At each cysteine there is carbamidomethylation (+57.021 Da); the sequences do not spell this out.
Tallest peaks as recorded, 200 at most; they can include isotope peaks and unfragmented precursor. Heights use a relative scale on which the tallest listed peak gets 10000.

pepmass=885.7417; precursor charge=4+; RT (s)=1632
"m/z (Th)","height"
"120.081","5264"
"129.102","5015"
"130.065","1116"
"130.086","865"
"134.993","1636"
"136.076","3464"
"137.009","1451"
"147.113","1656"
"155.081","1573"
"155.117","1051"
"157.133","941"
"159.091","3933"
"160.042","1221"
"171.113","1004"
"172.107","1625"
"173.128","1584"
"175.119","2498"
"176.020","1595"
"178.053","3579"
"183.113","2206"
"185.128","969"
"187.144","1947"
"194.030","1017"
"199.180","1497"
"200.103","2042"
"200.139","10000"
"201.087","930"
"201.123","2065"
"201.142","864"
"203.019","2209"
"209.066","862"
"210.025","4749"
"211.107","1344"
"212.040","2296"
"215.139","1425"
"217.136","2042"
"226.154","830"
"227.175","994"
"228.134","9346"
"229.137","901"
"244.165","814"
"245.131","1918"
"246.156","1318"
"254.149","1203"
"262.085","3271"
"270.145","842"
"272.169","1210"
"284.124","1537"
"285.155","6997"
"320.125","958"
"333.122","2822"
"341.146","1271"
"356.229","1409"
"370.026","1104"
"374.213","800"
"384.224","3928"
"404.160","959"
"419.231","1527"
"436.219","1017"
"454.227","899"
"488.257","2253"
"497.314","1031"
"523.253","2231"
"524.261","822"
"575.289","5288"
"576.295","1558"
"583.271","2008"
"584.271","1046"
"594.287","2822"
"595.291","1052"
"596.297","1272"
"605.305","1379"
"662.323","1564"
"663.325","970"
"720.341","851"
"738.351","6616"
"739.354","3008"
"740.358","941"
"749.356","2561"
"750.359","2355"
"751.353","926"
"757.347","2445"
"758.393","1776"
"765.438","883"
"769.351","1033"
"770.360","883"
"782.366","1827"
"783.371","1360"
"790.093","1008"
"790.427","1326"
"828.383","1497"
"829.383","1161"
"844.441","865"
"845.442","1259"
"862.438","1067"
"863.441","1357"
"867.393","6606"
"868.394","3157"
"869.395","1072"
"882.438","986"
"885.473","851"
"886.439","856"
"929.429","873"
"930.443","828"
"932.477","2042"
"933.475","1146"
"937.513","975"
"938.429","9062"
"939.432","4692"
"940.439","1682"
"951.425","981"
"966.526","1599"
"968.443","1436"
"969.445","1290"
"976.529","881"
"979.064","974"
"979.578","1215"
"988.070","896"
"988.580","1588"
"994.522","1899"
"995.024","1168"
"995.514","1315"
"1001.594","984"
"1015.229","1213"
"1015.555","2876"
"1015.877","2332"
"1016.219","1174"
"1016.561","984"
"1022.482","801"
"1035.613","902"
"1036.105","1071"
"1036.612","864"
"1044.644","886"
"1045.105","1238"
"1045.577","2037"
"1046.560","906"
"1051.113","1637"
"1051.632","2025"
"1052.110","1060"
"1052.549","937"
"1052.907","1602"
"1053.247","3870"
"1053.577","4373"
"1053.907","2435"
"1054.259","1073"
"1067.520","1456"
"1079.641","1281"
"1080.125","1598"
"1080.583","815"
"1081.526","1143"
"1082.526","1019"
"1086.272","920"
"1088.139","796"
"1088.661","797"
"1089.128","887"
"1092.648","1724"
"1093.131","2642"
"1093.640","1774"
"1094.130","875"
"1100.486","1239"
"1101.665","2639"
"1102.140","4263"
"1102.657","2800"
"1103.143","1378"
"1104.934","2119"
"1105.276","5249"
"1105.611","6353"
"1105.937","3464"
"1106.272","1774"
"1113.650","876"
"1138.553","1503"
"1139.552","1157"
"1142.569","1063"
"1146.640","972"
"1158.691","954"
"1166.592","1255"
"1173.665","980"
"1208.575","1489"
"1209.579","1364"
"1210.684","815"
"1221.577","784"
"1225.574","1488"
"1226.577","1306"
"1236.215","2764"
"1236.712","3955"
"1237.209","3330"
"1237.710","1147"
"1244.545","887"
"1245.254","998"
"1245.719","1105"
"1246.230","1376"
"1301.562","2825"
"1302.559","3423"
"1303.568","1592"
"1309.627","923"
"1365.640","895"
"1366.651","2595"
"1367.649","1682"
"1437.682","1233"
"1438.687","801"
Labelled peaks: 120.081: immonium F, 136.076: immonium Y, 175.119: y1, 200.139: a2, 201.142: a2 iso1, 211.107: b2-17, 228.134: b2, 229.137: b2 iso1, 246.156: y2, 270.145: internal-TAP, 285.155: b3, 356.229: a4, 374.213: y3, 384.224: b4, 488.257: y4, 575.289: y5, 576.295: y5 iso1, 720.341: y6-18, 738.351: y6, 739.354: y6 iso1, 740.358: y6 iso2, 867.393: y7, 868.394: y7 iso1, 869.395: y7 iso2, 938.429: y8, 939.432: y8 iso1, 940.439: y8 iso2, 1051.113: b20(2+), 1052.907: y29(3+), 1053.247: y29(3+) iso1, 1053.577: y29(3+) iso2, 1053.907: y29(3+) iso3, 1093.131: b21-17(2+), 1093.640: b21-17(2+) iso1, 1104.934: y31(3+), 1105.276: y31(3+) iso1, 1105.611: y31(3+) iso2, 1105.937: y31(3+) iso3, 1138.553: y10, 1139.552: y10 iso1, 1225.574: y11, 1226.577: y11 iso1, 1236.215: b24-18(2+), 1236.712: b24-18(2+) iso1, 1237.209: b24-18(2+) iso2, 1237.710: b24-18(2+) iso3
Candidate: NLGVIFGPTLIRPRPTTAPVTISSLAEYSNQAR
Confidence: highly likely, 90%
Modifications: none | Share of listed intensity explained: 40% | Backbone bonds with an ion: 14 of 32 | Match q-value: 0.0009 | Observed mass: 3538.938 Da

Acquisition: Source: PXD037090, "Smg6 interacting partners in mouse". The sample was taken from Mus musculus. Conditions of this sample: material: testis lysate; treatment: immunoprecipitation with anti-SMG7. The protease used was trypsin. Acquisition: HCD on LTQ Orbitrap Elite.